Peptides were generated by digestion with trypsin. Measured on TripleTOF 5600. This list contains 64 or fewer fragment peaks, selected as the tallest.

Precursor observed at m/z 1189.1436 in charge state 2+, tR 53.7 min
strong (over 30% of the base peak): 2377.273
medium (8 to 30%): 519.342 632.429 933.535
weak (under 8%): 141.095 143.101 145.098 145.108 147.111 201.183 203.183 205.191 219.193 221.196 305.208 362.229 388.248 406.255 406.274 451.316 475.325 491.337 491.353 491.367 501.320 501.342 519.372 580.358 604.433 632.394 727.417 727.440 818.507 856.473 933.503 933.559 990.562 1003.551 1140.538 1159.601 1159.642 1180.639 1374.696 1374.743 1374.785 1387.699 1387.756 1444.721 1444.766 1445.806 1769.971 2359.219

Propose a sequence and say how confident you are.
[+304.2054]-TIIWN[+0.9840]GPMGVFEFEK[+304.2054]
Posterior probability: 0.99

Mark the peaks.
- 406.255: b1
- 451.316: y1
- 491.353: a2
- 501.342: b2-H2O
- 519.342: b2
- 580.358: y2
- 604.433: a3
- 632.429: b3
- 727.440: y3
- 818.507: b4
- 856.473: y4
- 933.535: b5
- 990.562: b6
- 1003.551: y5
- 1159.642: y7
- 1180.639: prec-NH3^2
- 1374.743: b10
- 1387.699: y9
- 1444.766: y10
- 2377.273: prec

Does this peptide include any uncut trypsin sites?
No missed cleavages.

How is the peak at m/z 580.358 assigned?
That peak, m/z 580.358, is y2: the last 2 residues (EK), charge 1+.

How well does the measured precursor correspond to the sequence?
The theoretical m/z is 1189.1397, which gives an error of +3.3 ppm.